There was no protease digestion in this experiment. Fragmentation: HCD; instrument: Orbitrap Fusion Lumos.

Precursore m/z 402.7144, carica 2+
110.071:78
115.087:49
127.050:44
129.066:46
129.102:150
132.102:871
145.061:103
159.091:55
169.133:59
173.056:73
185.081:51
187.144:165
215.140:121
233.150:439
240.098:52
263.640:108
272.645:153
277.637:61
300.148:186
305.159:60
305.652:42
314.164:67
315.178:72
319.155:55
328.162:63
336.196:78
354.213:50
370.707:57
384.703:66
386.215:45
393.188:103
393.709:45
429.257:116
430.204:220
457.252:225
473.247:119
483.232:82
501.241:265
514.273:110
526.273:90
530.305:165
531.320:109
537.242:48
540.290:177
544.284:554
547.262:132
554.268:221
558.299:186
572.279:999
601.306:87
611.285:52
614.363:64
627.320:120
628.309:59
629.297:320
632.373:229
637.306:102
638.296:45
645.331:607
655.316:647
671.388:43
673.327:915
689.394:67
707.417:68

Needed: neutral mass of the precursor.
It comes to 803.414 Da, via (m/z − 1.00728) × 2.

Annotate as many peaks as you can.
132.102 y1 | 233.150 y2 | 531.320 y5 | 632.373 y6 | 689.394 y7 | 173.056 b2 | 430.204 b4 | 501.241 b5 | 572.279 b6 | 673.327 b7 | 215.140 y2-H2O | 614.363 y6-H2O | 671.388 y7-H2O | 336.196 y7-H2O++ | 483.232 b5-H2O | 554.268 b6-H2O | 277.637 b6-H2O++ | 655.316 b7-H2O | 328.162 b7-H2O++ | 145.061 a2 | 473.247 a5 | 544.284 a6 | 645.331 a7 | 393.709 p-H2O++ | 315.178 int. GTR | 386.215 int. GTRA

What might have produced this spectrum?
DGTRAATI
Confidence: very strong, 99%
Runners-up: nothing close